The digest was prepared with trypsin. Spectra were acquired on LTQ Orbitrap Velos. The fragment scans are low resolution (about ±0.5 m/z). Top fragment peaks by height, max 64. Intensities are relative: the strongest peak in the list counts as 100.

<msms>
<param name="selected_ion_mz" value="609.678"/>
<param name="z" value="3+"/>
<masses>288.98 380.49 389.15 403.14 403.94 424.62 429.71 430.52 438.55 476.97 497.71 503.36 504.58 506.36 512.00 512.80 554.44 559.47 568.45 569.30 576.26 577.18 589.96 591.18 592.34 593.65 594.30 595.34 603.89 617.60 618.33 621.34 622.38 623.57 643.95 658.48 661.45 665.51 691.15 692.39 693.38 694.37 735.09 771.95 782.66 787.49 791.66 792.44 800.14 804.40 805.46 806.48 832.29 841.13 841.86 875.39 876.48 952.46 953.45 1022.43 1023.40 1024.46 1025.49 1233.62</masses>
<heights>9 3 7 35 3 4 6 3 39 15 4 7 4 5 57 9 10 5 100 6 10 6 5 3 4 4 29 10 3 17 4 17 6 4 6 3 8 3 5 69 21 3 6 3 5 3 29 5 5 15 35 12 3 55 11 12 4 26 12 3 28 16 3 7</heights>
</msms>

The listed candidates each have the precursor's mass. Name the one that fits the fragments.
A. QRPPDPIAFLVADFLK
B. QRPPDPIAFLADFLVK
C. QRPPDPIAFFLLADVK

B fits best. The matched b and y ions number 19 for A, 24 for B and 19 for C.

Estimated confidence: 0.99
Fragment assignments: 506.36: y4 | 621.34: y5 | 692.39: y6 | 805.46: y7 | 952.46: y8 | 476.97: y8++ | 1233.62: y11 | 617.60: y11++ | 771.95: y14++ | 594.30: b5 | 804.40: b7 | 875.39: b8 | 438.55: b8++ | 1022.43: b9 | 512.00: b9++ | 568.45: b10++ | 661.45: b12++ | 735.09: b13++ | 791.66: b14++ | 841.13: b15++ | 576.26: b5-H2O | 403.14: y7++ or b7++ | 595.34: b5 isotope | 622.38: y5 isotope | 693.38: y6 isotope | 806.48: y7 isotope | 876.48: b8 isotope | 953.45: y8 isotope